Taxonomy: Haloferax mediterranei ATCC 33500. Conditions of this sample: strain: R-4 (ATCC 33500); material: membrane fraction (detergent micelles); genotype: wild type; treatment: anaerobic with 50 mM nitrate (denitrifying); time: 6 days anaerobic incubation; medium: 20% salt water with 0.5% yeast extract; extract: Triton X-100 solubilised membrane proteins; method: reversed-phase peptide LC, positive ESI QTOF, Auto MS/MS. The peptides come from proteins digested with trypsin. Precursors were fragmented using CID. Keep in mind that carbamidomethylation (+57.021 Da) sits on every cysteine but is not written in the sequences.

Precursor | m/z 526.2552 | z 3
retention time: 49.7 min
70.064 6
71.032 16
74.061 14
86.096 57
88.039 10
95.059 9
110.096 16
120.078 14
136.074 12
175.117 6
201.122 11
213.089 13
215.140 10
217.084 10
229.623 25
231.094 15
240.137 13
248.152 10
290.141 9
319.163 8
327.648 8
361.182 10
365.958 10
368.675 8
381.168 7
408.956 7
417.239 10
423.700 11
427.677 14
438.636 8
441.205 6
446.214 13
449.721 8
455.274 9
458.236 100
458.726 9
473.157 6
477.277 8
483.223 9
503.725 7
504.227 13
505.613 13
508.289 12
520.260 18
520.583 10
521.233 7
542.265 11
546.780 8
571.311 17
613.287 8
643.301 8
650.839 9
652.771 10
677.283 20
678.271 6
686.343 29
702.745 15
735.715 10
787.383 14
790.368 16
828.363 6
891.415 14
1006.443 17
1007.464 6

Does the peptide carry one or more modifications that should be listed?
No reportable modification.

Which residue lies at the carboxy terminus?
It is arginine (R).

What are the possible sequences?
FRDEELTDLPADR (highly likely)

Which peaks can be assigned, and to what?
y1 (175.117), y2 (290.141), y3 (361.182), y4 (458.236), y4 2+ (229.623), y5 (571.311), y6 (686.343), y7 (787.383), b5 (677.283), b6 (790.368), b7 (891.415), b7 2+ (446.214), b8 (1006.443), b8 2+ (503.725), y4-NH3 (441.205), precursor-H2O 3+ (520.260), precursor-NH3 3+ (520.583), int LT (215.140), immonium P (70.064), immonium T (74.061), immonium L/I (86.096), immonium D (88.039), immonium F (120.078)

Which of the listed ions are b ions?
b5, b6, b7 and b8.